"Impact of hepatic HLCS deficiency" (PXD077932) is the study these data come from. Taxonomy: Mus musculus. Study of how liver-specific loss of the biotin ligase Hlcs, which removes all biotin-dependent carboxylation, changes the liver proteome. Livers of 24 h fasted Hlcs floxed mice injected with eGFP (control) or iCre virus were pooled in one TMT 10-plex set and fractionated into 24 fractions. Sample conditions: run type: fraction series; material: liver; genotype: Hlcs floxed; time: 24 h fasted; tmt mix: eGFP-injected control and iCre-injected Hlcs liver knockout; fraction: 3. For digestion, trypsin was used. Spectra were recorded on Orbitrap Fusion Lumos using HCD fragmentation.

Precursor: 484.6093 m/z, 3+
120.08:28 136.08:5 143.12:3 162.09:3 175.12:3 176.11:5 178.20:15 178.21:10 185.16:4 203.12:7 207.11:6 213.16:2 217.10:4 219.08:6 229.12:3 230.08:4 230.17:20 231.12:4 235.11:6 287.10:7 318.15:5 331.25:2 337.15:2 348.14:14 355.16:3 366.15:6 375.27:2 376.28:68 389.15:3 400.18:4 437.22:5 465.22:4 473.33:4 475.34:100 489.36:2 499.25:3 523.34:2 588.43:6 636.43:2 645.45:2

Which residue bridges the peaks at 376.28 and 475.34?
The gap amounts to 99.06; the matching residue is valine (V) at residue mass 99.07.

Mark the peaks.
{"376.28": "y1", "475.34": "y2", "588.43": "y3", "645.45": "y4", "235.11": "b2", "366.15": "b3", "465.22": "b4", "217.10": "b2-H2O", "348.14": "b3-H2O", "207.11": "a2", "437.22": "a4", "185.16": "int(VI-CO)", "203.12": "int(MV-CO)", "213.16": "int(VI)", "219.08": "int(SM)", "229.12": "int(ID)", "230.08": "int(DN)", "231.12": "int(MV)", "287.10": "int(DNG)", "318.15": "int(SMV)", "400.18": "int(IDNG)", "120.08": "imm. F", "230.17": "tag ion"}

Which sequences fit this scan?
1) FSMVIDNGIVK(+229.16) [near certain]

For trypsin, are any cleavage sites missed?
No.

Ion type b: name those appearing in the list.
b2, b3 and b4.